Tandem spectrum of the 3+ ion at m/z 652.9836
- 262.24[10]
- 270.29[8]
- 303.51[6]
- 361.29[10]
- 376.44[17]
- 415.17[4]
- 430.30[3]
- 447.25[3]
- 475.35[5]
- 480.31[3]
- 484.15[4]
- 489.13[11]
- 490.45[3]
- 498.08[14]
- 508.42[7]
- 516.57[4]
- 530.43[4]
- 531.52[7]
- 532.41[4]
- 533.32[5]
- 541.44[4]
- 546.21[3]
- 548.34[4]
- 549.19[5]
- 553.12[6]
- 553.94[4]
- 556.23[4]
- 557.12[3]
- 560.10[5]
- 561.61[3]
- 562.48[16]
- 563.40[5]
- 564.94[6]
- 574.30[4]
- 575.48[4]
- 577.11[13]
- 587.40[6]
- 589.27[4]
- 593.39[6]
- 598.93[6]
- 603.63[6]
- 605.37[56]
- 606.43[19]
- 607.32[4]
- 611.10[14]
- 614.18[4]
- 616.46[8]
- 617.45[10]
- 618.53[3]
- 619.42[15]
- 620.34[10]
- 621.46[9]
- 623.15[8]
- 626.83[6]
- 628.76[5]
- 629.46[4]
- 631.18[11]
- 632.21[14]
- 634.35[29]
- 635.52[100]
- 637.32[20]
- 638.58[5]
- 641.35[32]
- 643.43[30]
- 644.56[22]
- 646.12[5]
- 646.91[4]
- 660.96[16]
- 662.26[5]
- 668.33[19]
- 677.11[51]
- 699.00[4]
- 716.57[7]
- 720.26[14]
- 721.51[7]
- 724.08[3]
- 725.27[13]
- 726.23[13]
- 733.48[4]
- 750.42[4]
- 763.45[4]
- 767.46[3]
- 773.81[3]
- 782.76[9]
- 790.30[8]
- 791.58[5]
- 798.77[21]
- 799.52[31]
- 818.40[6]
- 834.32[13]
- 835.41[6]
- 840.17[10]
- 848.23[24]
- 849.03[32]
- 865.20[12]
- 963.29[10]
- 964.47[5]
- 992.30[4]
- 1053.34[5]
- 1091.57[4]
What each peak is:
y5	605.37
y6	720.26
y7	834.32
y8	963.29
y9(2+)	660.96
y11(2+)	798.77
y12(2+)	848.23
b2	262.24
b3	361.29
b5	637.32
b6(2+)	498.08
b7(2+)	562.48
b9(2+)	677.11
b8(2+) or y13(3+)	619.42
y10(2+) or b10(2+)	725.27
y5 isotope	606.43
y7 isotope	835.41
y8 isotope	964.47
Candidate sequences:
1) TC(+57.02)VFEK(+229.16)ENDPSVM(+15.99)R (good)
Formula: C79[13C]4H134N21[15N]O28S2 | Precursor error: +0.3 ppm | Explained intensity: 31% | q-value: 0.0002 | Protein's organism: Mus musculus | Neutral mass: 1955.929 Da | Order not fixed by the main ion series: T1-C2, F4-E5, P10-R14

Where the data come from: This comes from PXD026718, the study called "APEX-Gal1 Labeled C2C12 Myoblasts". Sample species: Mus musculus. The sample: strain: C2C12; material: myoblast cells; treatment: APEX-galectin-1 proximity labeling; extract: streptavidin enrichment of biotinylated proteins. The protein sample was treated with trypsin for digestion. Fragmentation: CID; instrument: Orbitrap Fusion. Low-resolution MS/MS; allow 0.5 m/z on fragment masses.